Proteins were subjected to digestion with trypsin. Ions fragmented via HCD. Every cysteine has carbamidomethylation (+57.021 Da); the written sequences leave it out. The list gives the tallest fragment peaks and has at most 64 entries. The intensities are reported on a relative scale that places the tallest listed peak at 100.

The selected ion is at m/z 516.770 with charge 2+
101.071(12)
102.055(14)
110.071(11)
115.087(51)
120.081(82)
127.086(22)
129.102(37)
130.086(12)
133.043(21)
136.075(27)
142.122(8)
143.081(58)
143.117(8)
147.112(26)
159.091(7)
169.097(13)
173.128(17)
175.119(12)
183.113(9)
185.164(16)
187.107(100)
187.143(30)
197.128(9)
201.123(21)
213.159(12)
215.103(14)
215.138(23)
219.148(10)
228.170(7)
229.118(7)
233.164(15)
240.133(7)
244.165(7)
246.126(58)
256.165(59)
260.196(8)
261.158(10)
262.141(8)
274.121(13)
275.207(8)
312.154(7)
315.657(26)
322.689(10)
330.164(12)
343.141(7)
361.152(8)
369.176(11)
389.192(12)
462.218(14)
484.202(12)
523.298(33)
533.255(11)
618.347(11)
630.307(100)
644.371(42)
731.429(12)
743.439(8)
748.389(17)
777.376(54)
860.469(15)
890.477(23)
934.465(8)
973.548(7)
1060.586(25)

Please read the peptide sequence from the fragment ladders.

With a charge of 2+, the precursor at m/z 516.770 amounts to 1031.525 Da as a neutral molecule.

y series (read from the C-terminus; start 19.018, water plus a proton):
y1 147.112: +128.094 = K
y2 262.141: +115.029 = D
y4 462.218: +200.077 = a gap (could be A + E, in either order)
y5 533.255: +71.037 = A
y6 630.307: +97.052 = P
y7 777.376: +147.069 = F
The gap from the last y ion to the whole peptide (MH+) is 255.16, which corresponds to a gap (could be R + V, in either order)

Beginning at a proton (1.007), read the b ions from the N-terminus:
b ion 143.081: +142.074 = possibly A + A
b ion 256.165: +113.084 = L/I

Combined: [gap 142.074]LFPA[gap 200.077]DK. These steps give only the mass of each gap. L is written for L/I.

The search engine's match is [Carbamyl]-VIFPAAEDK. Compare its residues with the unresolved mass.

[Carbamyl]-V weighs 142.074, for the gap of 142.074.
AE weighs 200.080, for the gap of 200.077.
The whole peptide comes to 1031.529 Da, against 1031.525 measured.

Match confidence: 99%
Matched peaks: [(147.11, "y1"), (262.14, "y2"), (462.22, "y4"), (533.26, "y5"), (630.31, "y6"), (315.66, "y6 2+"), (777.38, "y7"), (389.19, "y7 2+"), (143.08, "b1"), (256.17, "b2"), (129.10, "y1-H2O"), (130.09, "y1-NH3"), (115.09, "a1"), (228.17, "a2"), (240.13, "PAA internal"), (369.18, "PAAE internal"), (484.20, "PAAED internal"), (102.06, "Imm-E"), (120.08, "Imm-F")]